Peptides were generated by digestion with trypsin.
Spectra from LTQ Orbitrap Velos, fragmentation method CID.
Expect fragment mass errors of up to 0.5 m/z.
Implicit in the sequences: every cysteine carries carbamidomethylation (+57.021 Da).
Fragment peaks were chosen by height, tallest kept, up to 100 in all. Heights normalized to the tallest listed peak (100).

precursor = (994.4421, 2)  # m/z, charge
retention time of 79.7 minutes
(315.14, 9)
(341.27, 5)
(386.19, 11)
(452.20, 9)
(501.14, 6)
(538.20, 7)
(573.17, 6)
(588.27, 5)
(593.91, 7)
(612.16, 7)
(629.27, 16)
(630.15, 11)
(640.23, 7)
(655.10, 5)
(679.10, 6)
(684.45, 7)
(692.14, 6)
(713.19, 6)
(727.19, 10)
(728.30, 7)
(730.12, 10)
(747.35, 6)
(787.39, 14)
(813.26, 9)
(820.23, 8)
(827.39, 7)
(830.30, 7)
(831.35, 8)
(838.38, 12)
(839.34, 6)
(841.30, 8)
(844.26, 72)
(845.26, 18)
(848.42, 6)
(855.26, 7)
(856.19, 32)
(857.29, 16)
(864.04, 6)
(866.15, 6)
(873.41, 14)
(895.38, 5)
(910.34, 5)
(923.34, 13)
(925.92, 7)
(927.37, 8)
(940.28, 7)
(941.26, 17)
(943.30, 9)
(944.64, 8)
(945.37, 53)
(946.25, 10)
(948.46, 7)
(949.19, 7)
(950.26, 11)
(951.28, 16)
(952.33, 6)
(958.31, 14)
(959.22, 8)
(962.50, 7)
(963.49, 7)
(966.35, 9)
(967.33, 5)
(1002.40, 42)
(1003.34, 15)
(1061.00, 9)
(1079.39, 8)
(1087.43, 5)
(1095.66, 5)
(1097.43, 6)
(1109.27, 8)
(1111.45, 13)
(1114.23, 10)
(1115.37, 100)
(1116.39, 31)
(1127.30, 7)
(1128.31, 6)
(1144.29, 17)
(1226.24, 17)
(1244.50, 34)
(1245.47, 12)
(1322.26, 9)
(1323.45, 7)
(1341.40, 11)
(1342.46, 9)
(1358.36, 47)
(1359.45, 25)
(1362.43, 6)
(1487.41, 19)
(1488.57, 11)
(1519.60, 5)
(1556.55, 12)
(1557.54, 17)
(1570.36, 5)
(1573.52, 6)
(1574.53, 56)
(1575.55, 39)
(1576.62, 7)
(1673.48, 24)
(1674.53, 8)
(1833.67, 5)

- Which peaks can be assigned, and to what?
  1115.37 = y(10), 844.26 = y(7), 1574.53 = y(14), 945.37 = y(8), 1358.36 = y(12), 1002.40 = y(9), 1575.55 = y(14) M+1, 1244.50 = y(11), 856.19 = b(8)-17, 1116.39 = y(10) M+1, 1673.48 = y(15), 1487.41 = y(13), 1557.54 = y(14)-17, 1144.29 = b(11), 857.29 = b(8)-17 M+1, 629.27 = y(4), 1003.34 = y(9) M+1, 787.39 = y(6), 958.31 = a(9), 873.41 = b(8), 1245.47 = y(11) M+1, 1556.55 = y(14)-18, 1488.57 = y(13) M+1, 1341.40 = b(14)-18 or y(12)-17, 386.19 = a(4), 946.25 = y(8) M+1, 727.19 = b(7)-17, 730.12 = y(5), 452.20 = y(3)-17, 315.14 = b(3), 1674.53 = y(15) M+1, 927.37 = y(8)-18, 1127.30 = b(11)-17, 855.26 = b(8)-18, 1097.43 = y(10)-18, 501.14 = b(5), 713.19 = y(5)-17, 1128.31 = b(11)-17 M+1, 341.27 = y(2), 1519.60 = b(15)

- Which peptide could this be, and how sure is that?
  GPCVSENEIGTGGTCQWK(+8)
Confidence in the match: confident

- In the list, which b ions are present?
  b3, b5, b8, b11 and b15.

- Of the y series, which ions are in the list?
  y2, y4, y5, y6, y7, y8, y9, y10, y11, y12, y13, y14 and y15.

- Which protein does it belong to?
  Protein transport protein Sec23A (SEC23A, Q15436), residues 430 to 447.